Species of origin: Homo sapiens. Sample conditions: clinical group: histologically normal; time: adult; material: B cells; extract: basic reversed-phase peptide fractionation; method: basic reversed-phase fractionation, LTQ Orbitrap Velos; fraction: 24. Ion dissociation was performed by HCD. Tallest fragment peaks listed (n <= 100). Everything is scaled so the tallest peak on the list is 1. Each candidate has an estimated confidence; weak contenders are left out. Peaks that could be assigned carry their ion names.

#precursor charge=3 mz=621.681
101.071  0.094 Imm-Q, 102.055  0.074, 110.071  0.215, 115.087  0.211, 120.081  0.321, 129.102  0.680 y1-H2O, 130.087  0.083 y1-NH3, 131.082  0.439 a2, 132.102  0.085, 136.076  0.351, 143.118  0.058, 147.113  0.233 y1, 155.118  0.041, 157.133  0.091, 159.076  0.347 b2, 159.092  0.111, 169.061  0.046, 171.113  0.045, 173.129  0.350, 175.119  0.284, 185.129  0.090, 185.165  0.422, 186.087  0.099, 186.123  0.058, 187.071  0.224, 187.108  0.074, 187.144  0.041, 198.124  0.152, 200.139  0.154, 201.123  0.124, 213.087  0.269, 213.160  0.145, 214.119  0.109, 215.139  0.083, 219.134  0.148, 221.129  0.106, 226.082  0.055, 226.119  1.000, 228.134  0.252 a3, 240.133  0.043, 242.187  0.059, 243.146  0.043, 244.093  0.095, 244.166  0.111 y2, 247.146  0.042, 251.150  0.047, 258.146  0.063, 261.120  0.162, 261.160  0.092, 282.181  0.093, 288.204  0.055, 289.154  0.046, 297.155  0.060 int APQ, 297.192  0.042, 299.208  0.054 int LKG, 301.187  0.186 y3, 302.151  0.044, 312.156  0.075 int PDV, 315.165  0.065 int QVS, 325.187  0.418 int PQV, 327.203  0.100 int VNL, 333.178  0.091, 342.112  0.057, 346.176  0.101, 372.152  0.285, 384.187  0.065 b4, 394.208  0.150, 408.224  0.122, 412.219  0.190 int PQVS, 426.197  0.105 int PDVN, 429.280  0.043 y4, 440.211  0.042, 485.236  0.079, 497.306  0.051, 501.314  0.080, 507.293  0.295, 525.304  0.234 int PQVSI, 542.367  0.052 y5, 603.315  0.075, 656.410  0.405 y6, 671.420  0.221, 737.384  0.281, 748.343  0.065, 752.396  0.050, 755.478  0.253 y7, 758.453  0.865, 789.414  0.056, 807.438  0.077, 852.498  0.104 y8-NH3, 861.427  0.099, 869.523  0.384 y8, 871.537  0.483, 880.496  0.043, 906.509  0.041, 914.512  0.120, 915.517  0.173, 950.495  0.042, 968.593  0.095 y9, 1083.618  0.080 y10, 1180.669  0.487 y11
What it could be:
1) SAPQVSIPDVNVNLKGPK, confident
PTMs: none
Molecular formula: C82H139N23O26
Monoisotopic mass: 1862.0262 Da
Matched intensity: 35%
Protein's organism: Homo sapiens
Order not fixed by the main ion series: S1-A2, P3-Q4, V5-I7